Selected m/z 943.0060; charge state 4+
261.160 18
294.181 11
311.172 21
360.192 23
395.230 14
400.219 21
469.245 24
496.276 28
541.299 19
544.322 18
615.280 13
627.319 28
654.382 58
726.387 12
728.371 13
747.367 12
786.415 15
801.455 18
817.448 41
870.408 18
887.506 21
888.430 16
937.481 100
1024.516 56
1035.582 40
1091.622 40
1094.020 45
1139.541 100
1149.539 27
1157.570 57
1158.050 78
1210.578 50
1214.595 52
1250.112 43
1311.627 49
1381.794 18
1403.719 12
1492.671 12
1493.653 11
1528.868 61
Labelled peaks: y2 (294.181), y3 (395.230), y4 (496.276), y5 (627.319), y6 (726.387), y8 (937.481), y8 2+ (469.245), y9 (1024.516), y10 (1139.541), y11 (1210.578), y12 (1311.627), b13 (1381.794), b14 (1528.868), b20 2+ (1091.622), int(LF) (261.160), int(PNV) (311.172), int(PKDSI) (541.299), int(PKDSII) (654.382)
Call: LLLTATEKSPVDLFPKDSIIYLTADSPNVMTTFK [fairly high, 90%]
Mods: none
Formula: C173H278N38O53S
Mass error: +0.0 ppm
Cleavages seen: 13 of 33
Protein: tRNA methyltransferase 10 homolog C (Trmt10c, Q3UFY8)
Residues: 264-297
Species: Mus musculus
Neutral mass: 3767.995 Da
Order not fixed by the main ion series: L1-L13, P15-I20, Y21-L22, P27-N28, F33-K34

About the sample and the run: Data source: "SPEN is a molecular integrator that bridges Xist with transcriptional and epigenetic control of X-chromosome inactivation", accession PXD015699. The sample comes from Mus musculus. Sample details: material: nuclear extract; extract: GFP-trap immunoprecipitate. Digestion was done with trypsin. How were the spectra acquired? On Q Exactive HF-X, using HCD.